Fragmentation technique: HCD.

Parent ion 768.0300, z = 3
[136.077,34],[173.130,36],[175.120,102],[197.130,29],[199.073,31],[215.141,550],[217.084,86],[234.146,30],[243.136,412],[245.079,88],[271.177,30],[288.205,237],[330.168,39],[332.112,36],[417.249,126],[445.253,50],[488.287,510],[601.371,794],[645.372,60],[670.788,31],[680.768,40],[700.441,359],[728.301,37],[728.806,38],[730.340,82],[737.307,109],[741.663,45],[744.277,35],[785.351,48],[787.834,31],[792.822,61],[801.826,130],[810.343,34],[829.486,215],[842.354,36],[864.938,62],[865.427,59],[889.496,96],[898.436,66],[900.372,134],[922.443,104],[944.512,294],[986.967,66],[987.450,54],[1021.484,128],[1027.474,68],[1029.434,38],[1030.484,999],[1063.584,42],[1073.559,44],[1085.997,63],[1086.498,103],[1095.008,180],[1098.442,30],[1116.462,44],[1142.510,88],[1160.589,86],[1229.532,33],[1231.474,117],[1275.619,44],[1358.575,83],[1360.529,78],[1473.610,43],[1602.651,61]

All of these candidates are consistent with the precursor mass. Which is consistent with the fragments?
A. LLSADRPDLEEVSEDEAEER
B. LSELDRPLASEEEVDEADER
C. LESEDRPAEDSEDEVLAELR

Answer: C

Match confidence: 99%
Matched peaks:
ion	m/z
y1	175.12
y2	288.21
y3	417.25
y4	488.29
y5	601.37
y6	700.44
y7	829.49
y8	944.51
y9	1073.56
y10	1160.59
y11	1275.62
y15++	864.94
y16++	922.44
y17++	986.97
y18++	1030.48
y19++	1095.01
b2	243.14
b3	330.17
b6	730.34
b8	898.44
b9	1027.47
b10	1142.51
b11	1229.53
b12	1358.58
b13	1473.61
b13++	737.31
b14	1602.65
b14++	801.83
y2-NH3	271.18
y18-H2O++	1021.48
y19-H2O++	1086.00
y19-NH3++	1086.50
b12-H2O++	670.79
b13-H2O++	728.30
b14-H2O++	792.82
b15-H2O++	842.35
a2	215.14
internal ES-H2O	199.07
internal ES	217.08
internal ED	245.08
internal SED	332.11
b13-H2O++ 13C	728.81